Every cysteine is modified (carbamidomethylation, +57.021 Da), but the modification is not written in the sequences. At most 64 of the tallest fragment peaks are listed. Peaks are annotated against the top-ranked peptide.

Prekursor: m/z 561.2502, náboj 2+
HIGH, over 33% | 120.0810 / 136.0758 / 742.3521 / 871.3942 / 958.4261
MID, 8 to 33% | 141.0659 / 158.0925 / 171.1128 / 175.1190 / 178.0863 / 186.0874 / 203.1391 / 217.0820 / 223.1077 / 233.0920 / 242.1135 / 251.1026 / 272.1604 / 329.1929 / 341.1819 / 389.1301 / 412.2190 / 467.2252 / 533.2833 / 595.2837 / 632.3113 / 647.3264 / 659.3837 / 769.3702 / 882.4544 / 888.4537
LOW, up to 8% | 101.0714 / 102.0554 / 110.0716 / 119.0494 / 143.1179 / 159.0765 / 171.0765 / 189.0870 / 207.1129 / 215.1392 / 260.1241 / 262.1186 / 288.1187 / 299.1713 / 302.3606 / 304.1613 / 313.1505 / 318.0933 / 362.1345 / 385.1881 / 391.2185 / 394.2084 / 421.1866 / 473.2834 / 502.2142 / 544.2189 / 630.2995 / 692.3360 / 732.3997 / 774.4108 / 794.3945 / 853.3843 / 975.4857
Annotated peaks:
175.1190	y1 +R
304.1613	y2 +E
467.2252	y3 +Y
595.2837	y4 +Q
742.3521	y5 +F
871.3942	y6 +E
958.4261	y7 +S
251.1026	b2 +YS
158.0925	y1-NH3
853.3843	y6-H2O
233.0920	b2-H2O
362.1345	b3-H2O
223.1077	a2
189.0870	internal SE-CO
217.0820	internal SE
101.0714	imm(Q)
102.0554	imm(E)
120.0810	imm(F)
136.0758	imm(Y)
Proposed sequence: YSEFQYER (confidence 99%)
Mods: none
Formula: C51H68N12O17
Monoisotopic mass: 1120.4825 Da
Mass error: +2.9 ppm
Share of listed intensity explained: 54%
Protein match: Bifunctional protein PutA (putA, A0AAN5Q153)
Position in protein: 262-269
Organism: Legionella pneumophila
Residues whose order the peaks leave open: none
Apparently also in the isolation window: NAISDNAIIHGSAQNR, 3+, precursor 560.95. Ions: b2 186.0874, b3 299.1713, y6 632.3113, y7 769.3702, y8 882.4544

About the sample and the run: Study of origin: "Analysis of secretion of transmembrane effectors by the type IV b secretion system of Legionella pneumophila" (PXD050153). Source species: Legionella pneumophila. Proteolysis: trypsin. Instrument: Q Exactive, HCD.